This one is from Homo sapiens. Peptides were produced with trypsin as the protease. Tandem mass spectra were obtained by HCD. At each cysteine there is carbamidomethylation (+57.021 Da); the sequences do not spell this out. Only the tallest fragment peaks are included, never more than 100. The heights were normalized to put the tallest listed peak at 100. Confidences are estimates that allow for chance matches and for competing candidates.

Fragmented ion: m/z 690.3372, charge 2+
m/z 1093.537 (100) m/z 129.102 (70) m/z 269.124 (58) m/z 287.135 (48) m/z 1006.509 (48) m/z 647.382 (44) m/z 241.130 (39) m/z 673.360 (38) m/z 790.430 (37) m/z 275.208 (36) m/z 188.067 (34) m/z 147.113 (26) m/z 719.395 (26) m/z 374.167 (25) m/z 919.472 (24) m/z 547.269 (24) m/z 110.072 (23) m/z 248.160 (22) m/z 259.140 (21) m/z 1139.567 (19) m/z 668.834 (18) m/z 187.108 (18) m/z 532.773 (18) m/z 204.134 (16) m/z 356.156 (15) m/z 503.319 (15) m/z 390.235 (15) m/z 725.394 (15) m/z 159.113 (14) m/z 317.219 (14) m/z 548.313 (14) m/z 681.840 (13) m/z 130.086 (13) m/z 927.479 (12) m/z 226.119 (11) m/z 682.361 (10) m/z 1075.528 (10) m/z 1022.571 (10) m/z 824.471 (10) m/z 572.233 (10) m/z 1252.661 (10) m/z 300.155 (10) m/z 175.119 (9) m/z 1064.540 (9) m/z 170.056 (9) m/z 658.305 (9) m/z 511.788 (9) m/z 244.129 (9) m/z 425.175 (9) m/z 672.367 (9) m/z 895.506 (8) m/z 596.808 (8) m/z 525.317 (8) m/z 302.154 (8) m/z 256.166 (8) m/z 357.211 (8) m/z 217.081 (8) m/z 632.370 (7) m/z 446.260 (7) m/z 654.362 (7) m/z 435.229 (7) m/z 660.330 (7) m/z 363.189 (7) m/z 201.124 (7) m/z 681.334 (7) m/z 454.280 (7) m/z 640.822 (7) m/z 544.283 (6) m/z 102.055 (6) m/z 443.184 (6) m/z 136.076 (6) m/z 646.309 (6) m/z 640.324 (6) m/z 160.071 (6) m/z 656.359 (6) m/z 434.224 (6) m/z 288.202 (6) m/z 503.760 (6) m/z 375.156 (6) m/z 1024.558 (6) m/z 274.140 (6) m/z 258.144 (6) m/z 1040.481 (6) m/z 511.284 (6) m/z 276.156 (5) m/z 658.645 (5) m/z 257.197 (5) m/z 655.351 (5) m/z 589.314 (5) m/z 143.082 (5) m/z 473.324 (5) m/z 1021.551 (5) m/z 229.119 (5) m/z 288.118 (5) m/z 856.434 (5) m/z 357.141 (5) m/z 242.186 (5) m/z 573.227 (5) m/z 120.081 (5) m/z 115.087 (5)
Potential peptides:
1. [+43.0058]-GSVSSEASELDKK, 0.99
Modified residues: carbamylation on the N-terminus
Molecular formula: C55H94N16O25
Error: +1.6 ppm
Intensity explained: 56%
Cleavages seen: 11 of 12
Source protein: E3 ubiquitin-protein ligase DTX3L (DTX3L, Q8TDB6)
Residues: 544-556
Species: Homo sapiens
Observed mass: 1378.660 Da
Matched peaks: 102.055 immonium E | 129.102 y_1-18 | 130.086 y_1-17 | 147.113 y_1 | 159.113 int. SV-28 | 160.071 a_2 | 170.056 b_2-18 | 187.108 int. SV | 188.067 b_2 | 201.124 int. LD-28 | 217.081 int. SE | 229.119 int. LD | 244.129 int. DK | 257.197 y_2-18 | 259.140 a_3 | 269.124 b_3-18 | 274.140 int. SVS | 275.208 y_2 | 287.135 b_3 | 288.118 int. SEA | 356.156 b_4-18 | 357.211 int. LDK | 374.167 b_4 | 390.235 y_3 | 443.184 b_5-18 | 503.319 y_4 | 503.760 y_9^2 | 547.269 y_10^2 | 572.233 b_6-18 | 596.808 y_11^2 | 640.324 y_12^2 | 640.822 y_12^2+i | 681.334 parent-18^2 | 719.395 y_6 | 790.430 y_7 | 919.472 y_8 | 1006.509 y_9 | 1075.528 y_10-18 | 1093.537 y_10